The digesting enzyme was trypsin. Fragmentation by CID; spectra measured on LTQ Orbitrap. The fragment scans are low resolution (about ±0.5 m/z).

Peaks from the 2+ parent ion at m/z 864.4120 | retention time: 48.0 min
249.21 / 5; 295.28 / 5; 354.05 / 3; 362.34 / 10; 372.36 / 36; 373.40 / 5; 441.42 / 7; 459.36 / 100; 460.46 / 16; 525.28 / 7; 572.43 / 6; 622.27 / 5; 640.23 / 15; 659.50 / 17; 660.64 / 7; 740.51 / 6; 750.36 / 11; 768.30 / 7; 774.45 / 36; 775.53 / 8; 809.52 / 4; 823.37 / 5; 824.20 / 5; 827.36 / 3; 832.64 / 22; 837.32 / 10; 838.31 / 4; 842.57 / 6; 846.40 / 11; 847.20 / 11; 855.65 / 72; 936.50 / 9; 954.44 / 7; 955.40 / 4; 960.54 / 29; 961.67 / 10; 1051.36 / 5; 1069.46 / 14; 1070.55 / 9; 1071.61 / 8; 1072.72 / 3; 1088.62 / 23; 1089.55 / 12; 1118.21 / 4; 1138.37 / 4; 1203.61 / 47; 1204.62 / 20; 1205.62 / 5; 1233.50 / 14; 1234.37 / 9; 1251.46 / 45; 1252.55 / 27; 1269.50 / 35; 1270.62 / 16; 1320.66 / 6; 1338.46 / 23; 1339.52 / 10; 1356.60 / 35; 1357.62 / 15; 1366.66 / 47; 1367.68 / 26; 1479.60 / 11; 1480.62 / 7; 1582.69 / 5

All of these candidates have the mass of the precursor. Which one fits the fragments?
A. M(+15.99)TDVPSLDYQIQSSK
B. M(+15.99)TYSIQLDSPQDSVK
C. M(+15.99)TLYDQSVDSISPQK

Answer: C

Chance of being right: 99%
Ions assigned: 372.36 is y3, 459.36 is y4, 572.43 is y5, 659.50 is y6, 774.45 is y7, 960.54 is y9, 1088.62 is y10, 1203.61 is y11, 1366.66 is y12, 249.21 is b2, 362.34 is b3, 525.28 is b4, 640.23 is b5, 768.30 is b6, 954.44 is b8, 1069.46 is b9, 1269.50 is b11, 1356.60 is b12, 622.27 is b5-H2O, 750.36 is b6-H2O, 837.32 is b7-H2O, 936.50 is b8-H2O, 1051.36 is b9-H2O, 1138.37 is b10-H2O, 827.36 is a7, 855.65 is prec-H2O²⁺, 373.40 is y3 iso1, 460.46 is y4 iso1, 660.64 is y6 iso1, 775.53 is y7 iso1, 955.40 is b8 iso1, 961.67 is y9 iso1, 1089.55 is y10 iso1, 1204.62 is y11 iso1, 1270.62 is b11 iso1, 1357.62 is b12 iso1, 1367.68 is y12 iso1